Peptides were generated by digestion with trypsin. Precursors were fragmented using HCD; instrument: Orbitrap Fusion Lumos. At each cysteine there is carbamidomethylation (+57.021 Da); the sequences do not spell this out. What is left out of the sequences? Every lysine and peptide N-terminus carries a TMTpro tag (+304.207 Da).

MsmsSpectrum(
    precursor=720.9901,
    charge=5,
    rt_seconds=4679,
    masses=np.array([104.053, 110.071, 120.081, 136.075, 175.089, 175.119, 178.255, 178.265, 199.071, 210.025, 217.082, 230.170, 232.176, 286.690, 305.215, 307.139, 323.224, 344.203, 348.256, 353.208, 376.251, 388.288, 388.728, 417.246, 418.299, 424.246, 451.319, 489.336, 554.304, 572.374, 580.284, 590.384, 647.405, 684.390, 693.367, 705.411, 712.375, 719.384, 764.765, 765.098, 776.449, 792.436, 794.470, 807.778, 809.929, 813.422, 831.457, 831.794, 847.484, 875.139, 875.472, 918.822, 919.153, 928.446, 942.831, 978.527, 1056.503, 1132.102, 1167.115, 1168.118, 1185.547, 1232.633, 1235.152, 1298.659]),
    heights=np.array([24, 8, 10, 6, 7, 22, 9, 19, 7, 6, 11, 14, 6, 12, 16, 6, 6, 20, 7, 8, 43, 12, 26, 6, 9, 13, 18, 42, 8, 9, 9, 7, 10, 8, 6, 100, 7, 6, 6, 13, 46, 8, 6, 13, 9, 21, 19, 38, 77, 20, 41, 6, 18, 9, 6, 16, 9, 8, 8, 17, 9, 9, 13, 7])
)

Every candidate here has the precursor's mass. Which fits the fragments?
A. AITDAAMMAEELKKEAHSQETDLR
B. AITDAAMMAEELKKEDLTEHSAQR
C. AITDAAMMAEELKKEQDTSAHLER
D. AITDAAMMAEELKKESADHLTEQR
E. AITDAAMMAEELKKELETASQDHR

AITDAAMMAEELKKEQDTSAHLER (C). Matched b and y ion counts: 15 for A, 15 for B, 20 for C, 15 for D and 15 for E.

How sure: very high, 99%
Explained peaks: 705.411 (b4) | 847.484 (b6) | 776.449 (b5) | 376.251 (b1) | 489.336 (b2) | 875.472 (y17^3 M+1) | 831.794 (y16^3 M+1) | 104.053 (immonium M) | 175.119 (y1) | 813.422 (y7) | 875.139 (y17^3) | 831.457 (y16^3) | 919.153 (y18^3 M+1) | 978.527 (b7) | 305.215 (cleaved tag) | 807.778 (y15^3) | 765.098 (y14^3 M+1) | 217.082 (internal TD) | 1056.503 (y9) | 1185.547 (y10) | 928.446 (y8) | 572.374 (b3-H2O) | 110.071 (immonium H) | 554.304 (y4) | 590.384 (b3) | 712.375 (y6) | 199.071 (internal TD-H2O) | 348.256 (a1) | 918.822 (y18^3) | 417.246 (y3) | 764.765 (y14^3)